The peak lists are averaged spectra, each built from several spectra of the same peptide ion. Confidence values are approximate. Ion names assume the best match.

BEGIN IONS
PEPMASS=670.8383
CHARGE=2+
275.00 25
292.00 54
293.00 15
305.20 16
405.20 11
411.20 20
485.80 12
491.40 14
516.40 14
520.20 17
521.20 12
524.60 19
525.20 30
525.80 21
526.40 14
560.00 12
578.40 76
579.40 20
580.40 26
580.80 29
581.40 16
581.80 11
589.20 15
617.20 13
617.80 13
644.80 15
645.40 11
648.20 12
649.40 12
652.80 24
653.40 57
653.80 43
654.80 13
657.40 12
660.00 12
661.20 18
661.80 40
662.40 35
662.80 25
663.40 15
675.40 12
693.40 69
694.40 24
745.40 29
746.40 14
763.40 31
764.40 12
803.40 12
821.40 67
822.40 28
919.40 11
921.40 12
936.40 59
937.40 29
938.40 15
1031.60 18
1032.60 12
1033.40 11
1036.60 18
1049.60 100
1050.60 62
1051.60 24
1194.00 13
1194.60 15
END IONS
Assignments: y(3) at 305.20; y(5) at 491.40; y(6) at 578.40; y(7) at 693.40; y(8) at 821.40; y(8)^2 at 411.20; y(9) at 936.40; y(10) at 1049.60; y(10)^2 at 525.20; b(2) at 292.00; b(3) at 405.20; b(4) at 520.20; b(5) at 648.20; b(6) at 763.40; b(9) at 1036.60; b(11) at 1194.60; y(8)-18 at 803.40; b(2)-17 at 275.00; b(6)-18 at 745.40; b(8)-18 or y(9)-17 at 919.40; p-18^2 at 661.80; y(6) iso1 at 579.40; y(7) iso1 at 694.40; b(6)-18 iso1 at 746.40; b(6) iso1 at 764.40; y(8) iso1 at 822.40; y(10) iso1 at 1050.60
Interpretation: YQLDKDSSVSAK
P(correct): 99%
Other candidates: none found
Chemical formula: C57H93N15O22
Matched intensity: 57%

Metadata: The sample was prepared from Danio rerio. The method of fragmentation was CID. Expect fragment mass errors of up to 0.5 m/z.